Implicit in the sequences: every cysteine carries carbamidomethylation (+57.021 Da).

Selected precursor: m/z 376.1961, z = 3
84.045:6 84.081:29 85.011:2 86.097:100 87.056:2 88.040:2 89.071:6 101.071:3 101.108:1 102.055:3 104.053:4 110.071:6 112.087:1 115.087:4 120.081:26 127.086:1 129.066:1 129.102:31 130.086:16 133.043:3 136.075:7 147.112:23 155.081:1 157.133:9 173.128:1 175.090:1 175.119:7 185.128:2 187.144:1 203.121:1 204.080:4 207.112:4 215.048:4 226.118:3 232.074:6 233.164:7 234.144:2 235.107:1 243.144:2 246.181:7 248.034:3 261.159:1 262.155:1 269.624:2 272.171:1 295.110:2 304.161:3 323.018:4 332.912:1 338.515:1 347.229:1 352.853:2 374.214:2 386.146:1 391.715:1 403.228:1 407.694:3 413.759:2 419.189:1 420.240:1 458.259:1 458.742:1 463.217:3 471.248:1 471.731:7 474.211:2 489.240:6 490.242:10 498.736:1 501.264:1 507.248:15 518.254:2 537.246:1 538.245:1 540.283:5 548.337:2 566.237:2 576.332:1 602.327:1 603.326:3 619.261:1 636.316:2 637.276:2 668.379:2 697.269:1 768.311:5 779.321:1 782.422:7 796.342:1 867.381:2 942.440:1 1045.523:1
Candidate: IACNKYMVK
Confidence: confident, 99%
Chemical formula: C49H83N13O13S2
Calculated mass: 1125.5675 Da
Mass error: -0.9 ppm
Intensity explained: 63%
Cleavages seen: 7 of 8
Measured neutral mass: 1125.566 Da
Explained peaks: {"imm L/I": 86.097, "y1-H2O": 129.102, "imm K-NH3": 84.081, "y1": 147.112, "y1-NH3": 130.086, "y8++": 507.248, "a2": 157.133, "y2": 246.181, "y7++": 471.731, "y6": 782.422, "imm Y": 136.075, "internal-AC": 232.074, "y4": 540.283, "internal-AC-CO": 204.080, "imm M": 104.053, "imm C(cam)": 133.043, "y7-NH3++": 463.217, "imm N": 87.056, "b2": 185.128, "internal-ACNK": 474.211, "y5": 668.379, "internal-CNKY": 566.237, "internal-YM": 295.110, "internal-NK": 243.144, "y8-NH3++": 498.736, "y6++": 391.715, "imm K": 101.108, "internal-NKYM": 537.246}

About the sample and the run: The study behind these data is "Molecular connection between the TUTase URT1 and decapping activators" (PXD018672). Sample: Arabidopsis thaliana. Arabidopsis plants expressing tagged URT1 or a mutant form (m1URT1) were used for immunoprecipitation with formaldehyde crosslinking, followed by LC-MS/MS to find URT1 interacting proteins. Tagged-URT1 pull-downs were compared with control pull-downs from Col-0 or GFP-only plants.